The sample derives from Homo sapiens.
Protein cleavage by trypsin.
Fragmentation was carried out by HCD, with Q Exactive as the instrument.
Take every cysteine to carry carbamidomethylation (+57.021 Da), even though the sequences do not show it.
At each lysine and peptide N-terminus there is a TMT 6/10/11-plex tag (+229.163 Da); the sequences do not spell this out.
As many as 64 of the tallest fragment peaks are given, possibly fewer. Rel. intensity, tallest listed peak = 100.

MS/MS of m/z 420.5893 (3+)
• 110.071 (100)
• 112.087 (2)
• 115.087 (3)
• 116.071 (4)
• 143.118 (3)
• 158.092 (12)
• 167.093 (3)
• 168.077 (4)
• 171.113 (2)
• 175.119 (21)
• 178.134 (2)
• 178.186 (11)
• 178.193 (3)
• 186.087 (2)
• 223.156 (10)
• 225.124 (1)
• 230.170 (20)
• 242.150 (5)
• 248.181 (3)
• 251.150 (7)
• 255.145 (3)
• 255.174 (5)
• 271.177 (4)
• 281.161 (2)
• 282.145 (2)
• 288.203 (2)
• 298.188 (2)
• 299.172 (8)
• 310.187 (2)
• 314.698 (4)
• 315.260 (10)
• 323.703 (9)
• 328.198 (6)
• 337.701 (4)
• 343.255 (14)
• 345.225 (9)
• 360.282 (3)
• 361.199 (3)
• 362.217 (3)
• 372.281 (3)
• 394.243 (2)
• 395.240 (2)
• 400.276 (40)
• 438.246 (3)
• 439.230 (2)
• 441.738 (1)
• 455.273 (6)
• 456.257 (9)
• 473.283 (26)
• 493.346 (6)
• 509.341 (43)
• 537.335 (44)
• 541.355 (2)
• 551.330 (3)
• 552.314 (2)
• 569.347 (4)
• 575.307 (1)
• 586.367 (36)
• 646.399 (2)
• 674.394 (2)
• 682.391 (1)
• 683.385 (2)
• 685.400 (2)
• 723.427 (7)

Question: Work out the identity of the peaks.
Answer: {"y1": 175.119, "y2": 288.203, "y3": 345.225, "y4": 473.283, "y5": 586.367, "y6": 723.427, "y6^2+": 362.217, "b1": 343.255, "b2": 400.276, "b3": 537.335, "b4": 674.394, "b4^2+": 337.701, "b5^2+": 394.243, "y1-NH3": 158.092, "y2-NH3": 271.177, "y3-NH3": 328.198, "y4-H2O": 455.273, "y4-NH3": 456.257, "a1": 315.260, "a2": 372.281, "a3": 509.341, "a4": 646.399, "int GL-CO": 143.118, "int GL": 171.113, "int QG": 186.087, "int HL-CO": 223.156, "int LQ": 242.150, "int HL": 251.150, "int LQG": 299.172, "imm H": 110.071, "imm R-NH3": 112.087, "intact tag": 230.170}

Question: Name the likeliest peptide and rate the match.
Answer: LGHHLQGLR (99%)